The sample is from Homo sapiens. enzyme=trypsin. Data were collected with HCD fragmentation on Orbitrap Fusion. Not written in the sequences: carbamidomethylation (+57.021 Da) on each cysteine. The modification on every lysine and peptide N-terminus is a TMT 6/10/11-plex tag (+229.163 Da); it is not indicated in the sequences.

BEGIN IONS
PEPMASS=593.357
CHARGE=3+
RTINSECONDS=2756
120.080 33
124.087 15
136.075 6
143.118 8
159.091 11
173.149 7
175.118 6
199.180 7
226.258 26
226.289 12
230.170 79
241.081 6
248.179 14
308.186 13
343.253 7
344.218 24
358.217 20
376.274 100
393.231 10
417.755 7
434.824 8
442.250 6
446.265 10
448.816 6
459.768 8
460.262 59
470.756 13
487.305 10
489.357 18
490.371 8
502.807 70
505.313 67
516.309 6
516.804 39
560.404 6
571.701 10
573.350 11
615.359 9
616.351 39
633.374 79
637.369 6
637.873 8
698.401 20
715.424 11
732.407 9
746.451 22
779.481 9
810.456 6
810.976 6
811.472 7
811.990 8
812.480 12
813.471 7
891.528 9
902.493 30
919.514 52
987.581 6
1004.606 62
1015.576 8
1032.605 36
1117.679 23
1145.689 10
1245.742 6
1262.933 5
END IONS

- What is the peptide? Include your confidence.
  RLSEFGLIQEK (0.99)

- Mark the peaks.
  376.274: y1
230.170: cleaved tag
633.374: y3
505.313: y2
1004.606: a7
460.262: b6²⁺
919.514: b6
616.351: y3-NH3
516.804: b7²⁺
1032.605: b7
120.080: immonium F
902.493: b6-NH3
746.451: y4
698.401: b4-NH3
358.217: b4²⁺
308.186: y3-H2O²⁺
715.424: b4
573.350: b8²⁺
487.305: y2-H2O
1145.689: b8
615.359: y3-H2O
1015.576: b7-NH3
637.873: b9²⁺ isotope
637.369: b9²⁺

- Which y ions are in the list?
  y1, y2, y3 and y4.